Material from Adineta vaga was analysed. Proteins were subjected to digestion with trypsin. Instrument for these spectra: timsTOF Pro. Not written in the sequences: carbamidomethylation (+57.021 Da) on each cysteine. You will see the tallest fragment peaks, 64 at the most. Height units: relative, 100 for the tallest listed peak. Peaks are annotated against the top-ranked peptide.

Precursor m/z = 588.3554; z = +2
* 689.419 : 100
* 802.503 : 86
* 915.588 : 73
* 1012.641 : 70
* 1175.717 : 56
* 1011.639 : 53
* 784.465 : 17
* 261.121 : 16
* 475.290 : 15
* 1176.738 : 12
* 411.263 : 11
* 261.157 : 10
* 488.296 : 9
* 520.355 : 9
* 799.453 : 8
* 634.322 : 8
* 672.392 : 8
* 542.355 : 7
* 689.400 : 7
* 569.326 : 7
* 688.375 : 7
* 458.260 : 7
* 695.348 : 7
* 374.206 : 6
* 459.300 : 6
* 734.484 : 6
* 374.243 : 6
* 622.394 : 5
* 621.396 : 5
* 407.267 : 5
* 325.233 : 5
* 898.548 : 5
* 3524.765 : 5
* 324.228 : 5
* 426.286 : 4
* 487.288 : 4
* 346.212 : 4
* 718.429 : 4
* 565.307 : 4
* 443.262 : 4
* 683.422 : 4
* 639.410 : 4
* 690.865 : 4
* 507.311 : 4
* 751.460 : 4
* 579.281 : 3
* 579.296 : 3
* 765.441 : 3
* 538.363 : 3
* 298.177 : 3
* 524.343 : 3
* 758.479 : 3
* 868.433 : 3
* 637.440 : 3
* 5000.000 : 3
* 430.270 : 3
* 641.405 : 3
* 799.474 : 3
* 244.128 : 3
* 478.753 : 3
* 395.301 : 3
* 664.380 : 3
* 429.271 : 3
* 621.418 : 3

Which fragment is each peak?
261.16 -> y2 +NK | 374.24 -> y3 +I | 475.29 -> y4 +T | 689.42 -> y6 +TL | 802.50 -> y7 +I | 915.59 -> y8 +L | 1012.64 -> y9 +P | 261.12 -> b2 +YP | 374.21 -> b3 +L | 487.29 -> b4 +I | 244.13 -> y2-NH3 | 458.26 -> y4-NH3 | 672.39 -> y6-NH3 | 898.55 -> y8-NH3 | 683.42 -> b6-H2O | 784.47 -> b7-H2O | 346.21 -> a3 | 459.30 -> a4 | 324.23 -> internal PLI | 429.27 -> internal ITLT | 538.36 -> internal PLITL | 639.41 -> internal PLITLT

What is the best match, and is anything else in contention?
YPLITLTINK [99%]

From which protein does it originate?
Uncharacterized protein (IZO911_LOCUS27891, A0A814VI71, Adineta steineri), residues 12074 to 12083 (other genes whose proteins hold it: 7).

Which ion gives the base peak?
That peak, m/z 689.419, is y6: the last 6 residues (TLTINK), charge 1+.

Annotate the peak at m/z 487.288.
Ion b4 is the peak at m/z 487.288: the first 4 residues (YPLI), charge 1+.